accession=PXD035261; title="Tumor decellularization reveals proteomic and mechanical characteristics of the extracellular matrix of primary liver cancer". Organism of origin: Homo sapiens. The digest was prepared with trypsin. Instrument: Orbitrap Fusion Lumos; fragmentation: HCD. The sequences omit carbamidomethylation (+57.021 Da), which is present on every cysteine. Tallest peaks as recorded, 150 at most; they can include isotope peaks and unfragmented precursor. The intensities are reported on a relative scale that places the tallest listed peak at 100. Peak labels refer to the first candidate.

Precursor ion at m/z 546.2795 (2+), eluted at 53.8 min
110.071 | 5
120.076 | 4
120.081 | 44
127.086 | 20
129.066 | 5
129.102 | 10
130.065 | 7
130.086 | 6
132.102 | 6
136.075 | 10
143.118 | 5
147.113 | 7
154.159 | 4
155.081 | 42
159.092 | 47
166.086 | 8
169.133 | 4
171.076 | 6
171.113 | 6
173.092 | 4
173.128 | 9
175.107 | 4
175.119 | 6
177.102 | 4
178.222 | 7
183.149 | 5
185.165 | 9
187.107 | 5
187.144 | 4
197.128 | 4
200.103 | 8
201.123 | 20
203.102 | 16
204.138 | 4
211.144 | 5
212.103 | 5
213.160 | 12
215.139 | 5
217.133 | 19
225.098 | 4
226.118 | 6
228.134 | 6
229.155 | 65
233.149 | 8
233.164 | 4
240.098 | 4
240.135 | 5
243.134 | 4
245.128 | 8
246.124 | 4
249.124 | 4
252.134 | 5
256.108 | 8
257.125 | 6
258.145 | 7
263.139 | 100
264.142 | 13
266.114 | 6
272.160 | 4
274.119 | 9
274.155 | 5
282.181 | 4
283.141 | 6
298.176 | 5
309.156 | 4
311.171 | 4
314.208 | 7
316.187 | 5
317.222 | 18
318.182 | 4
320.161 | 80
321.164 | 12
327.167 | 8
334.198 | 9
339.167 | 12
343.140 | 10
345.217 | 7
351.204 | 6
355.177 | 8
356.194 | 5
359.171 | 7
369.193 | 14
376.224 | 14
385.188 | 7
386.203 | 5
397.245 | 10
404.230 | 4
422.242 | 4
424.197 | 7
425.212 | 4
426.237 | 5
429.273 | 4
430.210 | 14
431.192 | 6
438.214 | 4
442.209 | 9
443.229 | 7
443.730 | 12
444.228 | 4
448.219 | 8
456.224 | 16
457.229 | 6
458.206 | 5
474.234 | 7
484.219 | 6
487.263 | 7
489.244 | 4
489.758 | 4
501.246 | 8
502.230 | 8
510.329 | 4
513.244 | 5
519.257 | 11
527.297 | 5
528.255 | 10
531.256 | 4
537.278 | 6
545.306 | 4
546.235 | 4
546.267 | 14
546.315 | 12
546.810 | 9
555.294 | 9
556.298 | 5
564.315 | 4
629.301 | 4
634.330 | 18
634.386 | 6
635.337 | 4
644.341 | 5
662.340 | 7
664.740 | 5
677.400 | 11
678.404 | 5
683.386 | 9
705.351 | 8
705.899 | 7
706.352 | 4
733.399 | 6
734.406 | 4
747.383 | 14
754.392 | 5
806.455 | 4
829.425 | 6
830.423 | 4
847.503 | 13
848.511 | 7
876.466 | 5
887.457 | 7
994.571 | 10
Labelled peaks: 120.081 = imm(F), 159.092 = imm(W), 166.086 = y1, 173.128 = a2, 201.123 = b2, 240.135 = int. SVA-H2O, 245.128 = y2-H2O, 257.125 = int. AQG, 258.145 = int. SVA, 263.139 = y2, 264.142 = y2 M+1, 283.141 = int. QGP, 320.161 = y3, 321.164 = y3 M+1, 356.194 = int. VAQG, 369.193 = b3-H2O, 386.203 = int. SVAQ, 430.210 = y4-H2O, 431.192 = y4-NH3, 444.228 = int. WSVA, 448.219 = y4, 456.224 = b4-H2O, 457.229 = b4-H2O M+1, 474.234 = b4, 502.230 = y5-NH3, 519.257 = y5, 537.278 = p-H2O^2, 555.294 = b5-H2O, 556.298 = b5-H2O M+1, 644.341 = b6, 705.351 = y7, 706.352 = y7 M+1, 754.392 = b7-H2O, 829.425 = b8, 830.423 = b8 M+1
Best hit: LSWSVAQGPF (very strong)
Monoisotopic mass: 1090.5447 Da
Precursor error: -0.3 ppm
Matched intensity: 37%
Bond coverage: 8 of 9
Order not fixed by the main ion series: L1-S2